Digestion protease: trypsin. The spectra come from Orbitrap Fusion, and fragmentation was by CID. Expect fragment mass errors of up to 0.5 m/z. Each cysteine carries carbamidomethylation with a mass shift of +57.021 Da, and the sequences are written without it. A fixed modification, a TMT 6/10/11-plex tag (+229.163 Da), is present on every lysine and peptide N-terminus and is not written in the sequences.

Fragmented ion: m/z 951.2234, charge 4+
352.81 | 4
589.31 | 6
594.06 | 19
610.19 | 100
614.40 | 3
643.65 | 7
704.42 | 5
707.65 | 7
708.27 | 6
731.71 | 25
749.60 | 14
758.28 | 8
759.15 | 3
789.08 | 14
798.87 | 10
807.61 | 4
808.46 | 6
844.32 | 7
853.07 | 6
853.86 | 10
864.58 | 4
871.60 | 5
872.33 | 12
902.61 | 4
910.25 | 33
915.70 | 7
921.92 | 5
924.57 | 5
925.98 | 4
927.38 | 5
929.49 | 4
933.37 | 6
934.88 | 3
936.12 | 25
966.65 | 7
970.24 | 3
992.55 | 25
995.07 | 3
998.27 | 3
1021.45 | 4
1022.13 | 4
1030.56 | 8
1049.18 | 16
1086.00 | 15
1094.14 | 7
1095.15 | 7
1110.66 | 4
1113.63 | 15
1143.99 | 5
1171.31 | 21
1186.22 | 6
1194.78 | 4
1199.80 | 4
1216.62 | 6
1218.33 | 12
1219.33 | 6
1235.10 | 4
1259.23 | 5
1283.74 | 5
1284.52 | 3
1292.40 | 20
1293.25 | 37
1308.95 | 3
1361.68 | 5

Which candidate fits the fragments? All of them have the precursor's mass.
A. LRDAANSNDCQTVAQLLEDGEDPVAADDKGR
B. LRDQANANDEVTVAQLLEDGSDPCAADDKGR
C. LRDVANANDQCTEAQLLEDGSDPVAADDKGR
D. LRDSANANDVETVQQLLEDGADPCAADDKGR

Chosen: D (LRDSANANDVETVQQLLEDGADPCAADDKGR).

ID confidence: confident, 99%
What each peak is:
589.31 y3
704.42 y4
1218.33 y9
610.19 y9(2+)
731.71 y12(2+)
789.08 y13(2+)
853.86 y14(2+)
910.25 y15(2+)
966.65 y16(2+)
1030.56 y17(2+)
1143.99 y19(2+)
1194.78 y20(2+)
1259.23 y21(2+)
614.40 b3
594.06 b9(2+)
936.12 b15(2+)
992.55 b16(2+)
1049.18 b17(2+)
1113.63 b18(2+)
1171.31 b19(2+)
1199.80 b20(2+)
1235.10 b21(2+)
1292.40 b22(2+)
749.60 b12-H2O(2+)
872.33 b14(2+) or y6-H2O
1086.00 y18-NH3(2+) or y18-H2O(2+)
1219.33 y9 M+1